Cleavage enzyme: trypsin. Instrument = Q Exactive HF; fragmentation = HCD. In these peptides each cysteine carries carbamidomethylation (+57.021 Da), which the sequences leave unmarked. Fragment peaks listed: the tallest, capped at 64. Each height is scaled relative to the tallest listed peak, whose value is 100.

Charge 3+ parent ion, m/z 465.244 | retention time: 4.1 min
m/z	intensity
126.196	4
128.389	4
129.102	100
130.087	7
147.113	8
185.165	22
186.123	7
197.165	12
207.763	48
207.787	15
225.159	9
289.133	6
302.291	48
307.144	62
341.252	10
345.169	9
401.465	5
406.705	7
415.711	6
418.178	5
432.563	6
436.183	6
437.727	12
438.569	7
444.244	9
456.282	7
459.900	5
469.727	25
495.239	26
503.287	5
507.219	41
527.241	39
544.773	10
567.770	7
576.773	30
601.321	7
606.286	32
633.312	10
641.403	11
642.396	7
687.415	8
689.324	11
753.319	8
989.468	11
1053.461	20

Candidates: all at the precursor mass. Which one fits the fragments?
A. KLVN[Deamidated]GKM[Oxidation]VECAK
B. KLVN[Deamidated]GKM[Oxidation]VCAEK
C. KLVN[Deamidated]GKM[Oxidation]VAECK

The answer is KLVN[Deamidated]GKM[Oxidation]VAECK, option C.

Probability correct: 99%
Matched peaks: 129.102 -> y1-H2O | 130.087 -> y1-NH3 | 147.113 -> y1 | 186.123 -> internal GK | 225.159 -> b2-NH3 | 289.133 -> y2-H2O | 307.144 -> y2 | 341.252 -> b3 | 418.178 -> y3-H2O | 436.183 -> y3 | 437.727 -> y8-CH4SO++ | 456.282 -> b4 | 469.727 -> y8++ | 495.239 -> y9-CH4SO++ | 507.219 -> y4 | 527.241 -> y9++ | 544.773 -> y10-CH4SO++ | 567.770 -> y10-H2O++ | 576.773 -> y10++ | 606.286 -> y5 | 633.312 -> y11++ | 641.403 -> b6 | 689.324 -> y6-CH4SO | 753.319 -> y6 | 989.468 -> y9-CH4SO | 1053.461 -> y9